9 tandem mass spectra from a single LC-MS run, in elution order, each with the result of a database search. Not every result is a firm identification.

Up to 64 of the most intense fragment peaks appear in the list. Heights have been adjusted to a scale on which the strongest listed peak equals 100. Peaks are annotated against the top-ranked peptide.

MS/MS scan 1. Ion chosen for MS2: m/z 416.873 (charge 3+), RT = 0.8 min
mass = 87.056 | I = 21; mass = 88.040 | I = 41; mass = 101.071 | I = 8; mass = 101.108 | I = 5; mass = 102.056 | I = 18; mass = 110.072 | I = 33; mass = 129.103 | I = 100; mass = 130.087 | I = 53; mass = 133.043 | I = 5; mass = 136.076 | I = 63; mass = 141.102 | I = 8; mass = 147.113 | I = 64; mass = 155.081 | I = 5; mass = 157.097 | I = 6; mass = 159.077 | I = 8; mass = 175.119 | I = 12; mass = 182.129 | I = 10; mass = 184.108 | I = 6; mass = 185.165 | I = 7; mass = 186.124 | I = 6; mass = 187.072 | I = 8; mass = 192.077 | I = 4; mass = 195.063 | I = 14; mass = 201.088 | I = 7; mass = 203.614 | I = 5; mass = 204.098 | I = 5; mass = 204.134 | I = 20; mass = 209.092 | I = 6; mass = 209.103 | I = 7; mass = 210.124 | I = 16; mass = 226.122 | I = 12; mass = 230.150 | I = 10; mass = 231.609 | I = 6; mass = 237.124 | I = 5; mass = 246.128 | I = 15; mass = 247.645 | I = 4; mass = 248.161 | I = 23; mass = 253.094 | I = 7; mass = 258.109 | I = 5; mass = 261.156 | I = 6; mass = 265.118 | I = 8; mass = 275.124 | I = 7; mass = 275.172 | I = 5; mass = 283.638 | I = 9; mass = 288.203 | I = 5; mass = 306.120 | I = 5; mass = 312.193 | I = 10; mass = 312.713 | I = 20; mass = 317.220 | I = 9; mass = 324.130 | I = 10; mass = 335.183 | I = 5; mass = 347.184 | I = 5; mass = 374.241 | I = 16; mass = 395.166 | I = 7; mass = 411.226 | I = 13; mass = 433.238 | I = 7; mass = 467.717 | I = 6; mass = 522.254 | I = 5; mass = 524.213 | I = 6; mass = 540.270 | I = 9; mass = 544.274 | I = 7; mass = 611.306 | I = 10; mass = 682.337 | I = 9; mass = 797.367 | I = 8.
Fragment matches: y1 +K at 147.11, y2 +T at 248.16, y3 +Y at 411.23, y4 +E at 540.27, y5 +A at 611.31, y6 +A at 682.34, y7 +D at 797.37, y8²⁺ +H at 467.72, b4²⁺ at 226.12, b5²⁺ +D at 283.64, y1-H2O at 129.10, y1-NH3 at 130.09, y2-H2O at 230.15, y4-H2O at 522.25, b4-H2O at 433.24, b5-NH3²⁺ at 275.12, a1 at 87.06, DA-CO internal at 159.08, DA internal at 187.07, AE internal at 201.09, AH internal at 209.10, YT-CO internal at 237.12, HD internal at 253.09, DAA internal at 258.11, YT internal at 265.12, AHD internal at 324.13, AHDA internal at 395.17, D immonium at 88.04, K immonium at 101.11, E immonium at 102.06, H immonium at 110.07, Y immonium at 136.08
Leading candidate: NKAHDAAEYTK via the M+1 peak
Reliability: near certain, 99%
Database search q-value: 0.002

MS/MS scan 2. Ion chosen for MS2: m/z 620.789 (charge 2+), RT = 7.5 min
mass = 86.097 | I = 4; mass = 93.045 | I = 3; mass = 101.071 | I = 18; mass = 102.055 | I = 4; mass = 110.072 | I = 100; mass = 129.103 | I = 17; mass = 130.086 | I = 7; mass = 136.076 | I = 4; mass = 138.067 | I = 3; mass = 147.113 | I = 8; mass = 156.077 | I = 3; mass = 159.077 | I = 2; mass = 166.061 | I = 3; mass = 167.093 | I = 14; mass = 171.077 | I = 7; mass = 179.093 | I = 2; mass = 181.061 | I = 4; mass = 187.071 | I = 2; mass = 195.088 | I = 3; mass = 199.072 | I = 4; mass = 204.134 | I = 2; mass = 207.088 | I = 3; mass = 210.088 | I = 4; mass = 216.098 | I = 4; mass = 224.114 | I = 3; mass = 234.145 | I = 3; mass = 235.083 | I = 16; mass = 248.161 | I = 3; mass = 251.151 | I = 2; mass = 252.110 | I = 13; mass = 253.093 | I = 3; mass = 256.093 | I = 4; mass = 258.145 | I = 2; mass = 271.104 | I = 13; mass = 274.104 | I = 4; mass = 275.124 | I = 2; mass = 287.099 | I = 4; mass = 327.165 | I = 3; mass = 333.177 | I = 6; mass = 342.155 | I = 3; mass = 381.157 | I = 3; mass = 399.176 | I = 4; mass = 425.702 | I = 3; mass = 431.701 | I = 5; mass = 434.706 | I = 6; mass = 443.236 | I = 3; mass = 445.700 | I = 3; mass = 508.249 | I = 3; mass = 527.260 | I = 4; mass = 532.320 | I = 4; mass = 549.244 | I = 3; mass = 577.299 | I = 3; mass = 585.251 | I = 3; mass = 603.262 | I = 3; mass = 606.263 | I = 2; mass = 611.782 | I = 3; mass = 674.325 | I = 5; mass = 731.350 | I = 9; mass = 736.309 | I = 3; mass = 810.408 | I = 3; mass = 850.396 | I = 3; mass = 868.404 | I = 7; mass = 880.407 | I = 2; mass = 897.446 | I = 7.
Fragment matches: y1 +K at 147.11, y3 +GE at 333.18, y4 +H[Carbamidomethyl] at 527.26, y5 +F at 674.33, y6 +G at 731.35, y7 +H at 868.40, y7²⁺ at 434.71, b3 +ESG at 274.10, y1-H2O at 129.10, y1-NH3 at 130.09, y2-H2O at 258.15, y7-H2O at 850.40, y7-H2O²⁺ at 425.70, b2-H2O at 199.07, b3-H2O at 256.09, b6-H2O at 549.24, b6-H2O²⁺ at 275.12, b8-H2O²⁺ at 445.70, a1 at 102.06, prec-H2O²⁺ at 611.78, GE-CO internal at 159.08, HG-CO internal at 167.09, GE internal at 187.07, HG internal at 195.09, H[Carbamidomethyl]G-CO internal at 224.11, H[Carbamidomethyl]G internal at 252.11, FH[Carbamidomethyl] internal at 342.16, GFH[Carbamidomethyl] internal at 399.18, H immonium at 110.07
Leading candidate: ESGVHGFH[Carbamidomethyl]GEK
Reliability: likely, 70%

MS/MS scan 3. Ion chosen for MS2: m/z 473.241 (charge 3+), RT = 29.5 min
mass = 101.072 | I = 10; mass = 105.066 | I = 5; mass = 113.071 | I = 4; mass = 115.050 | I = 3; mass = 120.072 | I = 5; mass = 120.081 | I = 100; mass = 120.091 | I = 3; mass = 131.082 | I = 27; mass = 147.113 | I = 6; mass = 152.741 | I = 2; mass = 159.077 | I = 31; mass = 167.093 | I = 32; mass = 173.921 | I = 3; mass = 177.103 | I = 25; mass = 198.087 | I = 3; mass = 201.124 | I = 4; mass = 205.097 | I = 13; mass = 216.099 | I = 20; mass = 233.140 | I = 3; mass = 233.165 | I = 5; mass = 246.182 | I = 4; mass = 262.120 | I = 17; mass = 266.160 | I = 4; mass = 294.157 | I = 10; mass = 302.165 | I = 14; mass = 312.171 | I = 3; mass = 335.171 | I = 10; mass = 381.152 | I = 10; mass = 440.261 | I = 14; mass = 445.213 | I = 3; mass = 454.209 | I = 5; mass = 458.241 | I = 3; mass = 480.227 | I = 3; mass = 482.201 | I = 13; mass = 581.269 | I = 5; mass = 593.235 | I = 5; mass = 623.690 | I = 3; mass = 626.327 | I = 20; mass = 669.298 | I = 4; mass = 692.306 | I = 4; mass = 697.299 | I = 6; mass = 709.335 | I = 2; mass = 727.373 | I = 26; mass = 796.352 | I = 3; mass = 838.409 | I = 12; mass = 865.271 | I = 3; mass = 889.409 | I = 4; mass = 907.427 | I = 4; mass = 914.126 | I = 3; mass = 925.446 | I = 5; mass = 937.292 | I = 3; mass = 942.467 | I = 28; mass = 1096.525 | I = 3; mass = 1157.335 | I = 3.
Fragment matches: y1 +K at 147.11, y2 +V at 246.18, y3 +H[Carbamidomethyl] at 440.26, y5 +GE at 626.33, y6 +T at 727.37, y8 +SQ at 942.47, b2 +TG at 159.08, b3 +G at 216.10, y7-NH3 at 838.41, y8-NH3 at 925.45, b3-H2O at 198.09, b5-H2O at 458.24, a2 at 131.08, GG internal at 115.05, GF-CO internal at 177.10, LS internal at 201.12, GF internal at 205.10, GGF internal at 262.12, H[Carbamidomethyl]V-CO internal at 266.16, H[Carbamidomethyl]V internal at 294.16, GEH[Carbamidomethyl] internal at 381.15, TGEH[Carbamidomethyl] internal at 482.20, Q immonium at 101.07, F immonium at 120.08
Leading candidate: TGGFLSQTGEH[Carbamidomethyl]VK
Reliability: likely, 75%

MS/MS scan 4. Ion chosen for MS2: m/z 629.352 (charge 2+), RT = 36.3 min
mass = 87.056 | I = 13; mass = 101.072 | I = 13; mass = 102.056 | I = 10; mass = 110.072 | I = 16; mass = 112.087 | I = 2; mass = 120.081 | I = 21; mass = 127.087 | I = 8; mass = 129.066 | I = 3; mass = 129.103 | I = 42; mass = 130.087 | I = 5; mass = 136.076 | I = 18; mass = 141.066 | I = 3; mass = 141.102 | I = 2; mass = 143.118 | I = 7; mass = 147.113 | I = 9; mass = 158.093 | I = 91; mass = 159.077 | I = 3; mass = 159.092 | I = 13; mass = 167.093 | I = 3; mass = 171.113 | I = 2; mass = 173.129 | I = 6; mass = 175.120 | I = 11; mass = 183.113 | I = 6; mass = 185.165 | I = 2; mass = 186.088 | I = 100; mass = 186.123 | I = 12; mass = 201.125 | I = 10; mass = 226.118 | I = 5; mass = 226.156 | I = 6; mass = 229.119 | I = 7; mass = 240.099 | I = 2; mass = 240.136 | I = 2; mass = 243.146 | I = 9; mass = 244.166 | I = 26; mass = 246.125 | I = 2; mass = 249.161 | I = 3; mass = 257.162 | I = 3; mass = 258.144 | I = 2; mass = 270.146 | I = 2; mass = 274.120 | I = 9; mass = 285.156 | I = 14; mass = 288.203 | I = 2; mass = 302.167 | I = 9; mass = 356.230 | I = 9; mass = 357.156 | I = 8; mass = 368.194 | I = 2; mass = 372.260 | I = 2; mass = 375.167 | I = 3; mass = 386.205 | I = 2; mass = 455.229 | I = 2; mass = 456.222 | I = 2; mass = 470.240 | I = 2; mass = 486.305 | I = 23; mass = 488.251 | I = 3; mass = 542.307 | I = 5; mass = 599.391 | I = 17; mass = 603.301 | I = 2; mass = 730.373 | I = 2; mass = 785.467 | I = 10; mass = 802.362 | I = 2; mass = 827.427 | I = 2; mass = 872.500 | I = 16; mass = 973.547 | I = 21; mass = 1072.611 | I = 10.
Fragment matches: y1 +K at 147.11, y2 +P at 244.17, y3 +K at 372.26, y5 +GG at 486.31, y6 +L at 599.39, y7 +W at 785.47, y8 +S at 872.50, y9 +T at 973.55, y10 +V at 1072.61, b2 +[Carbamidomethyl]-GA at 186.09, b3 +V at 285.16, b4 +T at 386.21, y1-H2O at 129.10, y1-NH3 at 130.09, y2-H2O at 226.16, b4-H2O at 368.19, b5-H2O at 455.23, a1 at 87.06, a2 at 158.09, a3 at 257.16, AV-CO internal at 143.12, AV internal at 171.11, VT-CO internal at 173.13, VT-H2O internal at 183.11, GK internal at 186.12, VT internal at 201.13, GGK internal at 243.15, SW-CO internal at 246.13, SW internal at 274.12, LGGK internal at 356.23, TSW-H2O internal at 357.16, TSW internal at 375.17, TSWL internal at 488.25, W immonium at 159.09
Leading candidate: [Carbamidomethyl]-GAVTSWLGGKPK
Reliability: likely, 70%

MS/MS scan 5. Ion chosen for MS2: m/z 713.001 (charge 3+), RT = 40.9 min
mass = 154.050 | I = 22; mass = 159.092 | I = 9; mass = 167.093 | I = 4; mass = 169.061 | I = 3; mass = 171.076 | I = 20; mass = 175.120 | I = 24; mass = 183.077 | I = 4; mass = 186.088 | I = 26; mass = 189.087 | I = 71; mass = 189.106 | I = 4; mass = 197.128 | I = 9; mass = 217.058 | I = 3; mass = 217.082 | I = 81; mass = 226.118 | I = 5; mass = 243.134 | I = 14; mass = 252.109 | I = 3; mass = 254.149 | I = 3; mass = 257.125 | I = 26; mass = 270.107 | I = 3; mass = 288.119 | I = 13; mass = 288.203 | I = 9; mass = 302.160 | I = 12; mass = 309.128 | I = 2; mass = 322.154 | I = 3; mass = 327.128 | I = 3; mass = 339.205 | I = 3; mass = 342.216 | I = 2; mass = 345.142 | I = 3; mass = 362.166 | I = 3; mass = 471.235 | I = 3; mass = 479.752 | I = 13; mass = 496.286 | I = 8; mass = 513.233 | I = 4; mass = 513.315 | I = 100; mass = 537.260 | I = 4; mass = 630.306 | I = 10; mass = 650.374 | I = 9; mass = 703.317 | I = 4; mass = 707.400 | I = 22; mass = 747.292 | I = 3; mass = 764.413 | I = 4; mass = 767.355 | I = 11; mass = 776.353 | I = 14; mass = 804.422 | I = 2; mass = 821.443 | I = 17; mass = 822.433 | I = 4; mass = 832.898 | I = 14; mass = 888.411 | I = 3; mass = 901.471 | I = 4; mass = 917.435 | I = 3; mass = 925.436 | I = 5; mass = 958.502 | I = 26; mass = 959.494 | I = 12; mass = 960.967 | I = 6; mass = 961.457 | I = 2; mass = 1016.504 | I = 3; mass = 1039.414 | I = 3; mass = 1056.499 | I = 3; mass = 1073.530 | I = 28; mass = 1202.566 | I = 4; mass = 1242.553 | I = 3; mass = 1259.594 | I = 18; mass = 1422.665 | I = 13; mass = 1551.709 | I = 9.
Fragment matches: y1 +R at 175.12, y2 +L at 288.20, y4 +PQ at 513.32, y5 +H at 650.37, y6 +N at 764.41, y7 +H[Carbamidomethyl] at 958.50, y7²⁺ at 479.75, y8 +D at 1073.53, y8²⁺ at 537.26, y9 +W at 1259.59, y9²⁺ at 630.31, y10 +Y at 1422.67, y11 +E at 1551.71, y11²⁺ at 776.35, y12²⁺ +I at 832.90, y14²⁺ +GQ at 925.44, y15²⁺ +A at 960.97, b2 +SE at 217.08, b3 +A at 288.12, b4 +G at 345.14, y4-NH3 at 496.29, y7-NH3²⁺ at 471.24, y8-NH3 at 1056.50, y10-NH3²⁺ at 703.32, y11-H2O²⁺ at 767.36, y13-NH3²⁺ at 888.41, b3-H2O at 270.11, b4-H2O at 327.13, a2 at 189.09, GQ internal at 186.09, PQ internal at 226.12, IE internal at 243.13, NH internal at 252.11, AGQ internal at 257.13, H[Carbamidomethyl]N internal at 309.13, PQL internal at 339.21, W immonium at 159.09
Leading candidate: SEAGQIEYWDH[Carbamidomethyl]NHPQLR
Reliability: toss-up, 45%
Competing matches: SEAGQIEYWDHNH[Carbamidomethyl]PQLR, long shot, 25%
Too few site-determining ions to place the modification firmly.

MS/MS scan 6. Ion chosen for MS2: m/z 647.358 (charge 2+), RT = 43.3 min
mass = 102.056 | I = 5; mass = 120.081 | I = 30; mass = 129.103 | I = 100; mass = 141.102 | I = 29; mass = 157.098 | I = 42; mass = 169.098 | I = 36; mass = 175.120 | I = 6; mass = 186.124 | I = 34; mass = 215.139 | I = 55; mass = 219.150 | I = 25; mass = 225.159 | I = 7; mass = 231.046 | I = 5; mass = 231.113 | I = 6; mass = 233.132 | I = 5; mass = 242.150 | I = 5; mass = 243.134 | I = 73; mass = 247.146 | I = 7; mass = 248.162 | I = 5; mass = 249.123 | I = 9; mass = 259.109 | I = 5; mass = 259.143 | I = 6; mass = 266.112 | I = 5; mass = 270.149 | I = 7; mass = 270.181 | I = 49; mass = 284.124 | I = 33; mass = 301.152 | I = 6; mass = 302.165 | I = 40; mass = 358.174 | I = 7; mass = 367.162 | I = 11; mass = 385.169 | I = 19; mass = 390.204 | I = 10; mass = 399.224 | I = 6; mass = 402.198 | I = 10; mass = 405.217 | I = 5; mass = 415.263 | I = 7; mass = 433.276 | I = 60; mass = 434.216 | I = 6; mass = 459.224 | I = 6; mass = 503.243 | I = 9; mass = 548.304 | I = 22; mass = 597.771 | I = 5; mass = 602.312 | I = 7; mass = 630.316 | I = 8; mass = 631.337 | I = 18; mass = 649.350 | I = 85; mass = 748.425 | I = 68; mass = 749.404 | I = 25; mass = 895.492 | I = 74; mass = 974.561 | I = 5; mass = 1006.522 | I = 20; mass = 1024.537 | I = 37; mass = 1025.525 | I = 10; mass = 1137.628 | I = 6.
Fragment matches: y2 +TK at 248.16, y3 +K[Carbamidomethyl] at 433.28, y4 +D at 548.30, y5 +T at 649.35, y6 +V at 748.43, y7 +F at 895.49, y8 +E at 1024.54, y9 +I at 1137.63, b2 +GV at 157.10, b3 +I at 270.18, b4 +E at 399.22, y3-H2O at 415.26, y5-H2O at 631.34, y8-H2O at 1006.52, a2 at 129.10, IE-CO internal at 215.14, FV-CO internal at 219.15, IE internal at 243.13, FV internal at 247.15, DK[Carbamidomethyl] internal at 301.15, IEF internal at 390.20, TDK[Carbamidomethyl] internal at 402.20, E immonium at 102.06, F immonium at 120.08
Leading candidate: GVIEFVTDK[Carbamidomethyl]TK
Reliability: likely, 75%

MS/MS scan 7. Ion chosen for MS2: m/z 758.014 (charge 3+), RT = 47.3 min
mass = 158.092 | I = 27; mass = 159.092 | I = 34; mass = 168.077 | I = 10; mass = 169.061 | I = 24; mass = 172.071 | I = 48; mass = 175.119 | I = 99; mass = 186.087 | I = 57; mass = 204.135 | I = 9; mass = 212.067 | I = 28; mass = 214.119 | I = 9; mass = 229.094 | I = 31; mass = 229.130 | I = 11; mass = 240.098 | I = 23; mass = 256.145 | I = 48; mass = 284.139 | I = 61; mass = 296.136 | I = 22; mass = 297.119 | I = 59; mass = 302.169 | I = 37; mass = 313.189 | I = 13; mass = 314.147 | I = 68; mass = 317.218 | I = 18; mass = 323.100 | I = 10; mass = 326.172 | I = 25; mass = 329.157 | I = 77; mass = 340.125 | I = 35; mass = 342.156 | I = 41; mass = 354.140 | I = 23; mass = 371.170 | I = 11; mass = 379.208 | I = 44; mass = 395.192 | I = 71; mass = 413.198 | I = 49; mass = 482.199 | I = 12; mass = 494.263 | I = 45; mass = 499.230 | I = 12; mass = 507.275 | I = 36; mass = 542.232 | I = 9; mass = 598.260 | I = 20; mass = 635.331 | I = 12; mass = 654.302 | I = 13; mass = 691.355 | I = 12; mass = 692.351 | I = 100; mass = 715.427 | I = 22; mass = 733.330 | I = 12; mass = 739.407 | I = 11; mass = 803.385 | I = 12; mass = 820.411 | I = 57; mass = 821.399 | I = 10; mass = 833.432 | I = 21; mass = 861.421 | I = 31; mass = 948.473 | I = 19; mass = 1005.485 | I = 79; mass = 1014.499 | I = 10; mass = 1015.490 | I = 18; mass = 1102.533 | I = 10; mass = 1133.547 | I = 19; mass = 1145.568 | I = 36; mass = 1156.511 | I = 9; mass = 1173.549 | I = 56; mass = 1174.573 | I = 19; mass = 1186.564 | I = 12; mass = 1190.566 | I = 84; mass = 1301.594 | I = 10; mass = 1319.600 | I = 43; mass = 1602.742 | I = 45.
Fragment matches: no ion series assigned
Leading candidate: no confident match

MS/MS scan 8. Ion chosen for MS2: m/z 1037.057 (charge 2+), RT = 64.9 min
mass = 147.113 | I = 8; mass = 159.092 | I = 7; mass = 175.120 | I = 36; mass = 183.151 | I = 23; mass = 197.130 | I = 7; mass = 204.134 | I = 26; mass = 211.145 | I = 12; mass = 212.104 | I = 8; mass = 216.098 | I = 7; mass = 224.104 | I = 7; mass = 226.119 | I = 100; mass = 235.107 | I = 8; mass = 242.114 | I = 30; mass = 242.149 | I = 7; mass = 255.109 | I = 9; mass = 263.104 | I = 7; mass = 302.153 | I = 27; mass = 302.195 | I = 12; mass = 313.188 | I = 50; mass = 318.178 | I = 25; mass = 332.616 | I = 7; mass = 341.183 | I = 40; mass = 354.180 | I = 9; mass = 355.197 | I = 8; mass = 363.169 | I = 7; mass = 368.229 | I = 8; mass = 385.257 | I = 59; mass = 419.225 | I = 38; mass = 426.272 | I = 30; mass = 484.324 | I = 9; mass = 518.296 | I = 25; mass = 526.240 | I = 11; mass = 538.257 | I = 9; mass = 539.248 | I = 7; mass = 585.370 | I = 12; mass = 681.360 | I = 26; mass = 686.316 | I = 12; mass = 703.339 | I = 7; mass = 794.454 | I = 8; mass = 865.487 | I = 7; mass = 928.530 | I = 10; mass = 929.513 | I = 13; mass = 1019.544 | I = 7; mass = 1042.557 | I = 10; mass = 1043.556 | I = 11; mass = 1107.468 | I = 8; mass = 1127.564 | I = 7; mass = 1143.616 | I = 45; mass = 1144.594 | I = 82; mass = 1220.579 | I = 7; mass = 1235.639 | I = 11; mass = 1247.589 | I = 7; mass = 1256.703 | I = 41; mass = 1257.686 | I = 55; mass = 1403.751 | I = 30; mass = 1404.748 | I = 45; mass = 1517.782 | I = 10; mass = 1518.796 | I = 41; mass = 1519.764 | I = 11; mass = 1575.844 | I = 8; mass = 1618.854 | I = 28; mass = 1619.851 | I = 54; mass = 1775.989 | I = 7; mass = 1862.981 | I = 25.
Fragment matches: y1 +R at 175.12, y3 +PL at 385.26, y4 +V at 484.32, y5 +T at 585.37, y8 +TNQ at 928.53, y9 +N[Deamidated] at 1043.56, y10 +T at 1144.59, y11 +I at 1257.69, y12 +F at 1404.75, y13 +N at 1518.80, y14 +T at 1619.85, y17 +SGV at 1862.98, b2 +IP at 211.15, b4 +SG at 355.20, b9 at 929.51, y3-NH3 at 368.23, b11-H2O at 1127.56, a2 at 183.15, PSG-H2O internal at 224.10, PSG internal at 242.11, PSGV internal at 341.18, TNF internal at 363.17
Leading candidate: IPSGVTNFITN[Deamidated]TNQTVPLR
Reliability: toss-up, 45%
Competing matches: IPSGVTNFITNTN[Deamidated]QTVPLR, long shot, 30%; IPSGVTNFITNTNQ[Deamidated]TVPLR, long shot, 20%
Too few site-determining ions to place the modification firmly.

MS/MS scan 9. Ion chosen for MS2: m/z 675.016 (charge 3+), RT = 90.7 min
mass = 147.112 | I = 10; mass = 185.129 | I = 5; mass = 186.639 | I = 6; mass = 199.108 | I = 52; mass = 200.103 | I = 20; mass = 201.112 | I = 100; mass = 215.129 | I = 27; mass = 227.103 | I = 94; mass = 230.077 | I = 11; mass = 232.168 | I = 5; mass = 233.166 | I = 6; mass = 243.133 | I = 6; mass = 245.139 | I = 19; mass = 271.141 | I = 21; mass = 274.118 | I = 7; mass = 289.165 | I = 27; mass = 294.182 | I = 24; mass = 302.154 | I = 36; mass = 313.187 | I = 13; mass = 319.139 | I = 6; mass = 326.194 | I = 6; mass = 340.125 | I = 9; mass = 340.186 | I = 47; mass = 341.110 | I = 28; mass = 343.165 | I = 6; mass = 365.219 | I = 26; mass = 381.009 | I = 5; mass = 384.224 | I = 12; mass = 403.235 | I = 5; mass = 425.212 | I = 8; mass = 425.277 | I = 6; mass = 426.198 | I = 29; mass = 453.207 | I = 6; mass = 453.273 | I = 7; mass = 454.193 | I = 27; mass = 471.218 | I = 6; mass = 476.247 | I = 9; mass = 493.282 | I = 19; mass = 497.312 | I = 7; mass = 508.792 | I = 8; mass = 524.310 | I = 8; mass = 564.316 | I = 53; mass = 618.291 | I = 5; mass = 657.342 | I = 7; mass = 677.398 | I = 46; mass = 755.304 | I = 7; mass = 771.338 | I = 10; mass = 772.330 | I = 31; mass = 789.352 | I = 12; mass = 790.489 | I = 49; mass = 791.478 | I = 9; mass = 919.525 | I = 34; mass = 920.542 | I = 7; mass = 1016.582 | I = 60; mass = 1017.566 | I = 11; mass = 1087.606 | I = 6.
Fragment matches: y1 +K at 147.11, y2 +F at 294.18, y3 +A at 365.22, y4 +Q at 493.28, y5 +A at 564.32, y6 +L at 677.40, y7 +I at 790.49, y8 +E at 919.53, y9 +P at 1016.58, y9²⁺ at 508.79, y10 +A at 1087.61, b4 at 471.22, b5 +F at 618.29, b7 +NG at 789.35, y4-NH3 at 476.25, b3-H2O at 340.13, b3-NH3 at 341.11, b4-H2O at 453.21, b4-NH3 at 454.19, b7-H2O at 771.34, b7-NH3 at 772.33, LA internal at 185.13, PE-CO internal at 199.11, AQ internal at 200.10, PE internal at 227.10, N[Deamidated]N internal at 230.08, EI internal at 243.13, AQA internal at 271.14, LAQ internal at 313.19, FNG internal at 319.14, PEI internal at 340.19, LAQA internal at 384.22, PEIL internal at 453.27, PEILA internal at 524.31
Leading candidate: QN[Deamidated]NIFNGFAPEILAQAFK
Reliability: toss-up, 50%
Competing matches: QNN[Deamidated]IFNGFAPEILAQAFK, toss-up, 45%
Too few site-determining ions to place the modification firmly.

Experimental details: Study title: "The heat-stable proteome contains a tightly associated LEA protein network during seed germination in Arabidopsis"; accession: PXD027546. Source organism: Arabidopsis thaliana. The sample: strain: Col-0; genotype: wild type; extract: heat-stable protein fraction. The enzyme used for digestion was trypsin. How were the spectra acquired? On Q Exactive HF, using HCD.